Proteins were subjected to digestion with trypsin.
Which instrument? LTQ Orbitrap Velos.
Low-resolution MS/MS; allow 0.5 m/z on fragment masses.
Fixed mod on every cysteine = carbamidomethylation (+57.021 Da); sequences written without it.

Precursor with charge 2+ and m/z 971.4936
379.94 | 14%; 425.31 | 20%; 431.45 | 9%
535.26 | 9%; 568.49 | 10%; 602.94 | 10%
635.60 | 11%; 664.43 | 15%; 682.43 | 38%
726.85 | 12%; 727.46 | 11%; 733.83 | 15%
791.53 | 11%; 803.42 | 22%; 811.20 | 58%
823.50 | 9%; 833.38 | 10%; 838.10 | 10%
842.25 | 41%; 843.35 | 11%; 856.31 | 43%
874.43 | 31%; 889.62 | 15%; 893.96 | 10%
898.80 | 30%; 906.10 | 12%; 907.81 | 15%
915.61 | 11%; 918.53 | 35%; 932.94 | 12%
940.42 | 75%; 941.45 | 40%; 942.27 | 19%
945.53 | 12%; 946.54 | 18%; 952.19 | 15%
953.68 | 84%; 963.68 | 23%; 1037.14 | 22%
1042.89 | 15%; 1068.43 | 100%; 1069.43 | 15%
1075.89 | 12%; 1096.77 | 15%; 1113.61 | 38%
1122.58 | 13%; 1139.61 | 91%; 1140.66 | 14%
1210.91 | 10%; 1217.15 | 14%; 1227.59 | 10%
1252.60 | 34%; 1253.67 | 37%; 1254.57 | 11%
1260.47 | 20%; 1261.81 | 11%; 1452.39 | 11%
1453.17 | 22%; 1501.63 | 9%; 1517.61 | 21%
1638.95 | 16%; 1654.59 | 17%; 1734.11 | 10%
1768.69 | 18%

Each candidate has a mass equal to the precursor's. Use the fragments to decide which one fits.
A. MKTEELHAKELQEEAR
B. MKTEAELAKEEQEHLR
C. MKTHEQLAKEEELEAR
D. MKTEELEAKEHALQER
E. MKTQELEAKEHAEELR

Answer: B

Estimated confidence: 0.99
Fragment matches: 1068.43: y8 | 1139.61: y9 | 940.42: y7 | 811.20: y6 | 856.31: b8-H2O | 842.25: y14^2 | 941.45: y7+i | 682.43: y5 | 1113.61: b10-H2O | 1252.60: y10 | 874.43: b8 | 803.42: b7 | 1517.61: b13 | 425.31: y3 | 1260.47: b11 | 1654.59: b14 | 664.43: y5-H2O | 1069.43: y8+i | 1140.66: y9+i | 1122.58: y9-NH3 | 906.10: y15^2 | 726.85: y12^2 | 791.53: y13^2